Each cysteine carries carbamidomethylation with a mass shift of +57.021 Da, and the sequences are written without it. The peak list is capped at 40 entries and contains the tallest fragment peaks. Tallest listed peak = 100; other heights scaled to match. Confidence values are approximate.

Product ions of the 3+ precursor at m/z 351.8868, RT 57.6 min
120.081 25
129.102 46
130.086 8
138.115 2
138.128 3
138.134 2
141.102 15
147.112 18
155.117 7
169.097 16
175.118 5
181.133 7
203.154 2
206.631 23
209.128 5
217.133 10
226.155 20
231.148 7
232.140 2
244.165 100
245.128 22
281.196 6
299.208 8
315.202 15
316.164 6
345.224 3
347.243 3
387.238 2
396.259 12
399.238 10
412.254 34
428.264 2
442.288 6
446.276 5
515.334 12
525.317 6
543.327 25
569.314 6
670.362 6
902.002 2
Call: KVAPFVPAPK
Conf.: 0.99
Not ruled out: none found
Formula: C52H84N12O11; Monoisotopic mass: 1052.6383 Da; Error: +0.3 ppm; Share of listed intensity explained: 83%; Cleavages seen: 7 of 9; Peptide ends: one end was not made by the enzyme; Order taken from the database: K1-A3
Peak assignments:
y(1) +K 147.112
y(2) +P 244.165
y(3) +A 315.202
y(4) +P 412.254
y(4)++ 206.631
b(3) +KVA 299.208
b(4) +P 396.259
b(5) +F 543.327
y(1)-H2O 129.102
y(1)-NH3 130.086
y(2)-H2O 226.155
b(3)-H2O 281.196
b(3)-H2O++ 141.102
b(5)-H2O 525.317
a(5) 515.334
int AP 169.097
int PF-CO 217.133
int PF 245.128
int APF 316.164
imm(F) 120.081

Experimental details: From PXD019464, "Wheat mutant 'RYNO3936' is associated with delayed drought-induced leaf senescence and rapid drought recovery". Species of origin: Triticum aestivum. Wheat mutant RYNO3936 and its wild-type parent Tugela DN were subjected to water deficit stress and re-watering. Leaf proteomes were compared over time (day 0, 7, 14, 21) by iTRAQ LC-MS. The sample: material: leaf. The sample was digested using trypsin. Which instrument? Orbitrap Fusion.